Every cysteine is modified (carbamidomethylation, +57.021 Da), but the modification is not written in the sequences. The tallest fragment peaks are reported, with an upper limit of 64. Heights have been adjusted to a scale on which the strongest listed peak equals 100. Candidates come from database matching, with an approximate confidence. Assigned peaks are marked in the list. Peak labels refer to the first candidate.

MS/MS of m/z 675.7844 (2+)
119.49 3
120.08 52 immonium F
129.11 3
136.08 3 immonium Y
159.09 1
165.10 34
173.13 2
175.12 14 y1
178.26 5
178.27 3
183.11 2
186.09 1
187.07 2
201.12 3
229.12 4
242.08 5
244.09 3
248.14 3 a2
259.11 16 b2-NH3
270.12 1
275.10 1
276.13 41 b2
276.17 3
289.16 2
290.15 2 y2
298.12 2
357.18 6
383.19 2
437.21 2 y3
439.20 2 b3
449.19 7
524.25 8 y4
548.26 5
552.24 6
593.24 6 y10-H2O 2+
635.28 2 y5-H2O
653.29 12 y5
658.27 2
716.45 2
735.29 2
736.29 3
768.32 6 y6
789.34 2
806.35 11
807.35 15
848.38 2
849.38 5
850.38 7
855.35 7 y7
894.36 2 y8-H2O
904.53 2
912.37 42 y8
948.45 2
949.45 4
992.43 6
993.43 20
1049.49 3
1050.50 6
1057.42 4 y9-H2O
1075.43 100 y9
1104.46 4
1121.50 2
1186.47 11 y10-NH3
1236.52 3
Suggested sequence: FQYGSDESFDR
Confidence: 0.99
Modified residues: none
Elemental formula: C59H79N15O22
Share of listed intensity explained: 62%
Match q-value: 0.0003
Organism: Rhizobium etli

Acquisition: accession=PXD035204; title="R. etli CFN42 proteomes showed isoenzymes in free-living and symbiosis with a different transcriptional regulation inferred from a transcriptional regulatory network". The specimen is from Rhizobium etli CFN 42. Cells lysed in urea/CHAPS, reduced, alkylated with IAA, ethanol-precipitated, lysines chemically acetylated, trypsin-digested, SDC removed; nano-LC-MS/MS on Orbitrap, MaxQuant label-free identification. The sample: strain: CFN42; material: free-living cells; setting: free-living culture; time: 6 h growth; medium: minimal medium with ammonium chloride and succinate. The digestion used trypsin. The mass spectrometer used was LTQ, with HCD as the fragmentation method.